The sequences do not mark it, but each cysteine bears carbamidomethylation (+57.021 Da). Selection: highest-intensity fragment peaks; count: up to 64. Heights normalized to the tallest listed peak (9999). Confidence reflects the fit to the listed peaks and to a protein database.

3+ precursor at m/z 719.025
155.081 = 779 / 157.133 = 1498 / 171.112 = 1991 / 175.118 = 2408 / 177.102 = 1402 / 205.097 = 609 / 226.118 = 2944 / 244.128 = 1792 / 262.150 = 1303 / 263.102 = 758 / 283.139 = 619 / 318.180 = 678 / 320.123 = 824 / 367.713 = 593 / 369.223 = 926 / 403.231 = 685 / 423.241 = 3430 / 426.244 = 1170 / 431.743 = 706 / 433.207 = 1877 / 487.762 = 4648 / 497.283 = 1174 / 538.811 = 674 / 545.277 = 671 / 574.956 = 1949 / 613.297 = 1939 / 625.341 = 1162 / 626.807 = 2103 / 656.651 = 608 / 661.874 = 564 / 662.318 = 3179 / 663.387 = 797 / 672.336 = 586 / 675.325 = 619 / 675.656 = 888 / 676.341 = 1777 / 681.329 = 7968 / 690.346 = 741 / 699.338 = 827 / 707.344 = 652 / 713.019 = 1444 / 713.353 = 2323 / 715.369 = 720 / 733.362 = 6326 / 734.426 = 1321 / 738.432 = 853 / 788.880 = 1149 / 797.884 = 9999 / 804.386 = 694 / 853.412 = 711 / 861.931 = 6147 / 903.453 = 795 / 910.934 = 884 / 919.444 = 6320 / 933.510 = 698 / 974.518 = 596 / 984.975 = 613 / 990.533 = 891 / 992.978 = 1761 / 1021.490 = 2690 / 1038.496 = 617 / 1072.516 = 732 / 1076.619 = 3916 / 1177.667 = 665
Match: LGFDKENVYDELRQCIR
How sure: 0.99
Modified residues: only the fixed ones
Explained intensity: 73%
Protein match: SWI/SNF-related matrix-associated actin-dependent regulator of chromatin subfamily A member 5 (Smarca5, Q91ZW3)
Species: Mus musculus
Precursor neutral mass: 2154.053 Da
Peak annotations:
| m/z | ion |
|---|---|
| 797.88 | y12++ |
| 681.33 | y16+++ |
| 733.36 | y11++ |
| 919.44 | y14++ |
| 861.93 | y13++ |
| 487.76 | y7++ |
| 423.24 | y6++ |
| 662.32 | y15+++ |
| 1021.49 | y16++ |
| 175.12 | y1 |
| 713.35 | precursor-NH3+++ |
| 626.81 | y9++ |
| 171.11 | b2 |
| 613.30 | y14+++ |
| 433.21 | b4 |
| 244.13 | internal DK |
| 676.34 | y10++ |
| 992.98 | y15++ |
| 713.02 | precursor-H2O+++ |
| 177.10 | internal GF-CO |
| 788.88 | y12-H2O++ |
| 910.93 | y14-NH3++ |
| 320.12 | internal GFD |
| 903.45 | b8 |
| 263.10 | internal FD |
| 690.35 | b6 |
| 1072.52 | y8-NH3 |
| 715.37 | y5-NH3 |
| 853.41 | y13-NH3++ |
| 804.39 | b7 |
| 318.18 | b3 |
| 545.28 | y8++ |
| 205.10 | internal GF |
| 974.52 | y7 |
| 672.34 | b6-H2O |

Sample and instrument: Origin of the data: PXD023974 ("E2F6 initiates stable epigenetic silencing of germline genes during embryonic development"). Taxon: Mus musculus. The instrument was Q Exactive Plus.